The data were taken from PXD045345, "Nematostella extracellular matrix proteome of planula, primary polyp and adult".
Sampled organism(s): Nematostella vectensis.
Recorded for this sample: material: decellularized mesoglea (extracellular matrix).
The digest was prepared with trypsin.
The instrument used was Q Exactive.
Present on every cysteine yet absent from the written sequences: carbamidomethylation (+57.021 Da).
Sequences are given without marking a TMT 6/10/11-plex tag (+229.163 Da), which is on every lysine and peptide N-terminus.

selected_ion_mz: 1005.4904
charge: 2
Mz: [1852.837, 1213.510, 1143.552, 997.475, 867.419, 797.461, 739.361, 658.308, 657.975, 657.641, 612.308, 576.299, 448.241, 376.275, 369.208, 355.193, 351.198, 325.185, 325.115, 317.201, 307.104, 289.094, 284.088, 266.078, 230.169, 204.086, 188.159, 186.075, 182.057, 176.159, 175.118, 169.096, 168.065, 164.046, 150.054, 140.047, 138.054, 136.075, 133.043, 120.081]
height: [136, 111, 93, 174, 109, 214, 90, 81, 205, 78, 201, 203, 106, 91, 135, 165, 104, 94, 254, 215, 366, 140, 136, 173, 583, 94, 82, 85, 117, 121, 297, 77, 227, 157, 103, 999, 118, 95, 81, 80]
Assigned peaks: {"175.12": "y1 +R", "797.46": "y7", "1143.55": "y10 +GCE", "317.20": "b1 +S", "448.24": "b2 +M", "576.30": "b3 +Q", "739.36": "b4 +Y", "867.42": "b5 +Q", "1213.51": "b8 +GCE", "325.19": "PLN internal", "133.04": "imm(C(cam))", "136.08": "imm(Y)", "230.17": "intact tag"}
Call: SMQYQGCEPLNVAQR (very high, 99%)
Calculated monoisotopic mass: 2008.9662 Da
Precursor error: +0.0 ppm
Intensity explained: 33%
Backbone bonds with an ion: 7 of 14
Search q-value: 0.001
Taxon: Nematostella vectensis
Stretches of unproven order: G6-E8, P9-Q14